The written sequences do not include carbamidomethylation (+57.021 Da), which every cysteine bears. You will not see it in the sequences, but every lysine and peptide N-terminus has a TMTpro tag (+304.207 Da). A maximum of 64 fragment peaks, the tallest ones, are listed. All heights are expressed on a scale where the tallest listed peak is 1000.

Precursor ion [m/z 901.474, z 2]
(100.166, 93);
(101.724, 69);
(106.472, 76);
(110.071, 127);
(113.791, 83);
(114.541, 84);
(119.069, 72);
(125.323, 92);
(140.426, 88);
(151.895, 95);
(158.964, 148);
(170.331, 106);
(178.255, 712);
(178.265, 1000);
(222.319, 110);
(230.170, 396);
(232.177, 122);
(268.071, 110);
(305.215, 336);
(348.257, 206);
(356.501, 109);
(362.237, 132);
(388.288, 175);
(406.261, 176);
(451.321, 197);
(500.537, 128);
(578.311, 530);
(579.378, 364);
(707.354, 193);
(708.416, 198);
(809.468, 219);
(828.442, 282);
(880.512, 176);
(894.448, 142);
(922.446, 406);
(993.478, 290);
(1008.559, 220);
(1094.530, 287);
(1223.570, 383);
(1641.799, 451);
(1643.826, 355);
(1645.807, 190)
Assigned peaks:
y2 +KQ 579.38
y3 +E 708.42
y4 +T 809.47
y5 +A 880.51
y6 +Q 1008.56
b1 +T 406.26
b3 +GD 578.31
b4 +E 707.35
b6 +SQ 922.45
b7 +A 993.48
b8 +T 1094.53
b9 +E 1223.57
b10(2+) +K 828.44
a6 894.45
cleaved tag 305.22
Candidate peptides: {"TGDESQATEKQ": "very high"}
Modified residues: only the fixed ones | Formula: C62[13C]14H126N16[15N]4O29 | Calculated mass: 1800.9351 Da | Explained intensity: 43% | Protein: Afamin (Afm, O89020) | Protein positions: 597-607 | Taxon: Mus musculus | Neutral mass: 1800.933 Da | Specificity: one end was not made by the enzyme

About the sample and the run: Organism of origin: Mus musculus. Protease for the digest: trypsin. How were the spectra acquired? On Orbitrap Fusion Lumos, using HCD.